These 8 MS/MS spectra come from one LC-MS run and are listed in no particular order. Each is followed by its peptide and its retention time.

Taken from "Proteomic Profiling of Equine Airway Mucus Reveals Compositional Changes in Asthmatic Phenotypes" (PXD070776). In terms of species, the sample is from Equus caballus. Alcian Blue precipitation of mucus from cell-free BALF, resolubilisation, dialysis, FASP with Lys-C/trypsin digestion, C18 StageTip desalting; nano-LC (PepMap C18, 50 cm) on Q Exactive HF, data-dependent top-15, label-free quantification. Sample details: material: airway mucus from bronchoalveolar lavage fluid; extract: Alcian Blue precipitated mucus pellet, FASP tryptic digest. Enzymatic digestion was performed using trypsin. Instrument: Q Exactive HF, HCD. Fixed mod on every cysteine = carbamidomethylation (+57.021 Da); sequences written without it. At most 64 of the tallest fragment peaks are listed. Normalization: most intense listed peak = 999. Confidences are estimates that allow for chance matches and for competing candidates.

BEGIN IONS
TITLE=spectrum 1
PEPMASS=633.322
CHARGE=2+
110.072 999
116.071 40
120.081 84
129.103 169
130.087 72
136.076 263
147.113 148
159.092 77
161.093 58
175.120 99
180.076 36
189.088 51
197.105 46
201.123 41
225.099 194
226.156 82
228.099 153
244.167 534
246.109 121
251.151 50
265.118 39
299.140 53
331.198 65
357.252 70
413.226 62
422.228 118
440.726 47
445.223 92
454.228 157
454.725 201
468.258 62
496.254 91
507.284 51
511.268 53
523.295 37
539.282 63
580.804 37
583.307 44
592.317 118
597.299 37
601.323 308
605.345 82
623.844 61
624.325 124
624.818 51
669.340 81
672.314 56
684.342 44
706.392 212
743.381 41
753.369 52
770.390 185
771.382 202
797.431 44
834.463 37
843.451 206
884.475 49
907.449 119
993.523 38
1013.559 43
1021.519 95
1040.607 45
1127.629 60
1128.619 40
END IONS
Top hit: STGLHTSM[Oxidation]LFR (confidence 99%)
Matched peaks: 175.120 (y1), 669.340 (y5), 770.390 (y6), 907.449 (y7), 454.228 (y7++), 539.282 (y9++), 189.088 (b2), 246.109 (b3), 496.254 (b5), 597.299 (b6), 605.345 (y5-CH4SO), 706.392 (y6-CH4SO), 753.369 (y6-NH3), 843.451 (y7-CH4SO), 422.228 (y7-CH4SO++), 445.223 (y7-H2O++), 1013.559 (y9-CH4SO), 507.284 (y9-CH4SO++), 580.804 (y10-H2O++), 228.099 (b3-H2O), 161.093 (a2), 468.258 (a5), 601.323 (parent-CH4SO++), 110.072 (imm(H)), 120.081 (imm(F))
Looks chimeric with: HSSFVNVHLPK, charge 2, m/z 632.85; its peaks: 147.113 (y1), 225.099 (b2), 244.167 (y2), 357.252 (y3), 672.314 (b6), 771.382 (b7), 1021.519 (b9), 1127.629 (y10)
Retention time: 22.3 min

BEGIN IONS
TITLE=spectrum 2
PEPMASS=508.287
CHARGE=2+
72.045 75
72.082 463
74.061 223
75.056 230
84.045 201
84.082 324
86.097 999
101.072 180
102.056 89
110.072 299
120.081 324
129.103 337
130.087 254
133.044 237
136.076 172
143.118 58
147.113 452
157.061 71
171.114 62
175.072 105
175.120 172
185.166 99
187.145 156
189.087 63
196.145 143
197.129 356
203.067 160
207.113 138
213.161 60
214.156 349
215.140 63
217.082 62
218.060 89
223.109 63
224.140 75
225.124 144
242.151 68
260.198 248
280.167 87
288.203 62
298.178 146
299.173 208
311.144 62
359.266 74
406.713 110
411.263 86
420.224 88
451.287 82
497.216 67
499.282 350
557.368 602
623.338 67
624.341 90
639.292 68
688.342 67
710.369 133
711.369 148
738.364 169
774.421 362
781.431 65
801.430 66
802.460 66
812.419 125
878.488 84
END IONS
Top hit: QLGCPTVIK (confidence 99%)
Matched peaks: 147.113 (y1), 260.198 (y2), 359.266 (y3), 557.368 (y5), 774.421 (y7), 242.151 (b2), 299.173 (b3), 129.103 (y1-H2O), 130.087 (y1-NH3), 224.140 (b2-H2O), 225.124 (b2-NH3), 639.292 (b6-H2O), 738.364 (b7-H2O), 101.072 (a1), 214.156 (a2), 499.282 (parent-H2O++), 143.118 (int. LG-CO), 171.114 (int. LG), 185.166 (int. VI-CO), 213.161 (int. VI), 218.060 (int. GC), 280.167 (int. PTV-H2O), 298.178 (int. PTV), 411.263 (int. PTVI), 72.082 (imm(V)), 74.061 (imm(T)), 84.045 (imm(Q-NH3)), 84.082 (imm(K-NH3)), 86.097 (imm(L/I)), 133.044 (imm(C(cam)))
Retention time: 22.7 min

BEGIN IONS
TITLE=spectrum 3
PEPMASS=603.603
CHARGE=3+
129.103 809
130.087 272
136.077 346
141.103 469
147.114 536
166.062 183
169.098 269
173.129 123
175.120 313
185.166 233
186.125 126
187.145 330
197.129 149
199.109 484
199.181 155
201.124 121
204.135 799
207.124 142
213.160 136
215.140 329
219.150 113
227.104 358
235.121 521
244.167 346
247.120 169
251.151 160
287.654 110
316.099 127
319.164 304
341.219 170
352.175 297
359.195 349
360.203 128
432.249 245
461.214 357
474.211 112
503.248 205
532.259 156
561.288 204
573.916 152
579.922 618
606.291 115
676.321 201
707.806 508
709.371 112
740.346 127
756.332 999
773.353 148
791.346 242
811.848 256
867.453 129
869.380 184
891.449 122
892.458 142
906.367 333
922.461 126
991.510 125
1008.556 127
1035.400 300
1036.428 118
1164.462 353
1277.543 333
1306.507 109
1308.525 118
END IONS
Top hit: APEPHLEEDDDELDGK (confidence 99%)
Matched peaks: 147.114 (y1), 204.135 (y2), 319.164 (y3), 432.249 (y4), 561.288 (y5), 676.321 (y6), 791.346 (y7), 906.367 (y8), 1164.462 (y10), 1277.543 (y11), 707.806 (y12++), 756.332 (y13++), 869.380 (y15++), 579.922 (y15+++), 169.098 (b2), 532.259 (b5), 129.103 (y1-H2O), 130.087 (y1-NH3), 186.125 (y2-H2O), 811.848 (y14-H2O++), 141.103 (a2), 199.109 (int. PE-CO), 207.124 (int. PH-CO), 227.104 (int. PE), 235.121 (int. PH), 251.151 (int. HL), 461.214 (int. PEPH), 606.291 (int. PHLEE)
Retention time: 21.8 min

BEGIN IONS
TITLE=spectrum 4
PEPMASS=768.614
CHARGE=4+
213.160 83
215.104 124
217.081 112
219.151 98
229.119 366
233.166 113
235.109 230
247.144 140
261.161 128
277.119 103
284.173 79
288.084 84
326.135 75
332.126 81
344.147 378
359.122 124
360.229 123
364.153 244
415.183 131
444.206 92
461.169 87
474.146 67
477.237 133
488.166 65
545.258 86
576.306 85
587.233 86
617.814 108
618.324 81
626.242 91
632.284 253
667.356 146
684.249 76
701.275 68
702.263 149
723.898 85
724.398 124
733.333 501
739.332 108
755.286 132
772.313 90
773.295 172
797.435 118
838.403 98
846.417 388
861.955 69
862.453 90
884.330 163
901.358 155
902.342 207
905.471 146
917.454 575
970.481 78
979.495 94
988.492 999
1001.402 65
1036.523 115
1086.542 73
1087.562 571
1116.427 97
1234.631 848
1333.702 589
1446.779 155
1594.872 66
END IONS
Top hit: DLDANGDAEVDFSEFIVFVAALTSTCHK (confidence 90%)
Matched peaks: 284.173 (y2), 444.206 (y3), 545.258 (y4), 632.284 (y5), 733.333 (y6), 846.417 (y7), 917.454 (y8), 988.492 (y9), 1087.562 (y10), 1234.631 (y11), 617.814 (y11++), 1333.702 (y12), 667.356 (y12++), 1446.779 (y13), 723.898 (y13++), 797.435 (y14++), 861.955 (y15++), 905.471 (y16++), 1036.523 (y18++), 229.119 (b2), 344.147 (b3), 415.183 (b4), 701.275 (b7), 772.313 (b8), 901.358 (b9), 970.481 (y9-H2O), 326.135 (b3-H2O), 684.249 (b7-NH3), 755.286 (b8-NH3), 884.330 (b9-NH3), 213.160 (int. IV), 215.104 (int. VD), 217.081 (int. SE), 219.151 (int. VF-CO), 233.166 (int. FI-CO), 235.109 (int. FS), 247.144 (int. VF), 261.161 (int. FI), 277.119 (int. EF), 360.229 (int. FIV), 364.153 (int. FSE), 477.237 (int. SEFI), 724.398 (y13++ isotope), 862.453 (y15++ isotope)
Retention time: 49.4 min

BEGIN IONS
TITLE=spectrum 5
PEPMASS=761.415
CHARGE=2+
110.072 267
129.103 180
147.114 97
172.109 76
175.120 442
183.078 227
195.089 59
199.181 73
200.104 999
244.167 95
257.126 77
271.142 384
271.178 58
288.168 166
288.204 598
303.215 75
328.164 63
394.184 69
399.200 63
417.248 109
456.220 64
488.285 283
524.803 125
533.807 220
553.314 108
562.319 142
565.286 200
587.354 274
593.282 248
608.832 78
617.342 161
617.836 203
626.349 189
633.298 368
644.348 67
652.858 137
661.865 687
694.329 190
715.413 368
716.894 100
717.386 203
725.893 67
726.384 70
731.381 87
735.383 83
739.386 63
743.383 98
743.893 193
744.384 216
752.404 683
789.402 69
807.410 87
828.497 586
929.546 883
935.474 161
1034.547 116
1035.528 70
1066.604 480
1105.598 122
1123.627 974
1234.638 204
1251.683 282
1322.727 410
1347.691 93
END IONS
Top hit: AQAQGHTLQVAELR (confidence 99%)
Matched peaks: 175.120 (y1), 288.204 (y2), 417.248 (y3), 488.285 (y4), 587.354 (y5), 715.413 (y6), 828.497 (y7), 929.546 (y8), 1066.604 (y9), 533.807 (y9++), 1123.627 (y10), 562.319 (y10++), 1251.683 (y11), 626.349 (y11++), 1322.727 (y12), 661.865 (y12++), 725.893 (y13++), 200.104 (b2), 271.142 (b3), 399.200 (b4), 456.220 (b5), 593.282 (b6), 694.329 (b7), 807.410 (b8), 935.474 (b9), 1034.547 (b10), 271.178 (y2-NH3), 524.803 (y9-H2O++), 553.314 (y10-H2O++), 617.342 (y11-H2O++), 617.836 (y11-NH3++), 652.858 (y12-H2O++), 716.894 (y13-H2O++), 717.386 (y13-NH3++), 183.078 (b2-NH3), 789.402 (b8-H2O), 172.109 (a2), 565.286 (a6), 752.404 (parent-H2O++), 195.089 (int. GH), 257.126 (int. AQG), 328.164 (int. QAQ), 394.184 (int. AQGH), 110.072 (imm(H))
Retention time: 21.5 min

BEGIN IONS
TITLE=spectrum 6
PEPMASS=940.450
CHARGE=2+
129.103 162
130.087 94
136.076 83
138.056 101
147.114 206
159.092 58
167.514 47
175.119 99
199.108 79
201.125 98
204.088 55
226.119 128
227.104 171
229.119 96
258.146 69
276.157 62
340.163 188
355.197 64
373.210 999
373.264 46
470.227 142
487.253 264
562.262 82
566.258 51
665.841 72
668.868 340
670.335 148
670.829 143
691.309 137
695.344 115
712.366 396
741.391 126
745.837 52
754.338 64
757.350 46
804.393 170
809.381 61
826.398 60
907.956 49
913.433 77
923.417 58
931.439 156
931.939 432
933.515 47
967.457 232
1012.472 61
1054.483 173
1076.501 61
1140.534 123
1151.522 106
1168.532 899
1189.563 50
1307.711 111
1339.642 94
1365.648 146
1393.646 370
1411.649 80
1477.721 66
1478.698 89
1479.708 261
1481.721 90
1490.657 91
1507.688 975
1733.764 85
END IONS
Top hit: REFEELYSNPQNPEK (confidence 99%)
Matched peaks: 147.114 (y1), 276.157 (y2), 373.210 (y3), 487.253 (y4), 712.366 (y6), 913.433 (y8), 1076.501 (y9), 562.262 (b4), 691.309 (b5), 804.393 (b6), 967.457 (b7), 1054.483 (b8), 1168.532 (b9), 1393.646 (b11), 1507.688 (b12), 754.338 (b12++), 1733.764 (b14), 129.103 (y1-H2O), 130.087 (y1-NH3), 258.146 (y2-H2O), 355.197 (y3-H2O), 470.227 (y4-NH3), 695.344 (y6-NH3), 809.381 (y7-NH3), 1490.657 (b12-NH3), 745.837 (b12-NH3++), 1140.534 (a9), 1365.648 (a11), 931.439 (parent-H2O++), 931.939 (parent-NH3++), 199.108 (int. PE-CO), 226.119 (int. PQ), 227.104 (int. PE), 340.163 (int. NPQ), 566.258 (int. PQNPE), 136.076 (imm(Y))
Retention time: 22.8 min

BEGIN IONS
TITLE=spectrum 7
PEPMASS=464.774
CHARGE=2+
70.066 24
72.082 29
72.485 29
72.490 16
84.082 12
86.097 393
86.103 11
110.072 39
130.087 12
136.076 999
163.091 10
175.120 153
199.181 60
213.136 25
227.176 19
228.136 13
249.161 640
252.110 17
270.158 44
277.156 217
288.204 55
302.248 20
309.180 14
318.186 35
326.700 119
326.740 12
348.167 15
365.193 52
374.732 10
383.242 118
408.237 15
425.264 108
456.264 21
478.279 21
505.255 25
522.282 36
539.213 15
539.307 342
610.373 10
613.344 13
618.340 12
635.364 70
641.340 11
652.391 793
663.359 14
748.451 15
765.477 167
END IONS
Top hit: YLLNHIR (confidence 99%)
Matched peaks: 175.120 (y1), 288.204 (y2), 425.264 (y3), 539.307 (y4), 270.158 (y4++), 652.391 (y5), 326.700 (y5++), 765.477 (y6), 383.242 (y6++), 277.156 (b2), 641.340 (b5), 408.237 (y3-NH3), 522.282 (y4-NH3), 635.364 (y5-NH3), 318.186 (y5-NH3++), 748.451 (y6-NH3), 374.732 (y6-NH3++), 249.161 (a2), 613.344 (a5), 456.264 (parent-NH3++), 199.181 (int. LL-CO), 227.176 (int. LL), 228.136 (int. LN), 252.110 (int. NH), 365.193 (int. LNH), 478.279 (int. LLNH), 86.097 (imm(L/I)), 110.072 (imm(H)), 136.076 (imm(Y))
Retention time: 21.2 min

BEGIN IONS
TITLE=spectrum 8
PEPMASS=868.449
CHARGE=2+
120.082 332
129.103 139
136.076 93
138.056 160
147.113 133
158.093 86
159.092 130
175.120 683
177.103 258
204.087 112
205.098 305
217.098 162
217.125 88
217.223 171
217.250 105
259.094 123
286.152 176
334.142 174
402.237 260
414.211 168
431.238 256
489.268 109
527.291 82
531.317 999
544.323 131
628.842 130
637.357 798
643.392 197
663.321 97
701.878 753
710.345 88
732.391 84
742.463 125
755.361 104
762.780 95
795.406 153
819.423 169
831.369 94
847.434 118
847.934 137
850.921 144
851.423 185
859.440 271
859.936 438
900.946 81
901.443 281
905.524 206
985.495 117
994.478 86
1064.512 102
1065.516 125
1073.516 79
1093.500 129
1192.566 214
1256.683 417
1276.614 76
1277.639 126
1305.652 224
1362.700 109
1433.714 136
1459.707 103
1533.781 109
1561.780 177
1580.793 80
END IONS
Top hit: GFEEPDRYVVIGAQR (confidence 99%)
Matched peaks: 175.120 (y1), 431.238 (y4), 544.323 (y5), 643.392 (y6), 742.463 (y7), 905.524 (y8), 531.317 (y9++), 637.357 (y11++), 701.878 (y12++), 205.098 (b2), 334.142 (b3), 831.369 (b7), 1093.500 (b9), 1192.566 (b10), 1305.652 (b11), 1433.714 (b13), 1561.780 (b14), 158.093 (y1-NH3), 286.152 (y2-NH3), 414.211 (y4-NH3), 527.291 (y5-NH3), 1256.683 (y11-NH3), 628.842 (y11-NH3++), 177.103 (a2), 1533.781 (a14), 859.440 (parent-H2O++), 859.936 (parent-NH3++), 259.094 (int. EE), 120.082 (imm(F)), 136.076 (imm(Y))
Retention time: 27.8 min